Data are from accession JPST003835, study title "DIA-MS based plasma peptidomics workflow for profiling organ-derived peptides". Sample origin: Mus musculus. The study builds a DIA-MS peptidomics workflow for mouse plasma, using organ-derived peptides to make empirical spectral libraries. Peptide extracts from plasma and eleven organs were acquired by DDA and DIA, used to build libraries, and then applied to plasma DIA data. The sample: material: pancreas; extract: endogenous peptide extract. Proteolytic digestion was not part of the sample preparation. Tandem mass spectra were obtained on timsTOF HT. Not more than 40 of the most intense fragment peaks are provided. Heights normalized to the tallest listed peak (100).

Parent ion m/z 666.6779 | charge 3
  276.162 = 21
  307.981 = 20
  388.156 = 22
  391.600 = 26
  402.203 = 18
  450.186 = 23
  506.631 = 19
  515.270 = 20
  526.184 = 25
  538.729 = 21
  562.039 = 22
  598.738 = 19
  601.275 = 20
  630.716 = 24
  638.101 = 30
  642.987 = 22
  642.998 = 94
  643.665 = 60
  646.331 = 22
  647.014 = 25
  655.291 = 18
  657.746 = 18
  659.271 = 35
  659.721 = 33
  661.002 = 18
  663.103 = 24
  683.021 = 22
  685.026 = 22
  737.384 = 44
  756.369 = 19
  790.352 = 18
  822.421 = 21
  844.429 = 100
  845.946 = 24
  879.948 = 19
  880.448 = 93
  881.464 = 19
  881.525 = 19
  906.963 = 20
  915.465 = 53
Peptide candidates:
1) APAAGSAPAAAEEKKDEKKE	60%
2) something else	40%
Neutral mass: 1997.012 Da
Annotated peaks: y19+++ (642.998) | precursor-NH3+++ (661.002) | y16++ (844.429) | y17++ (879.948) | y18-NH3++ (906.963) | y18++ (915.465)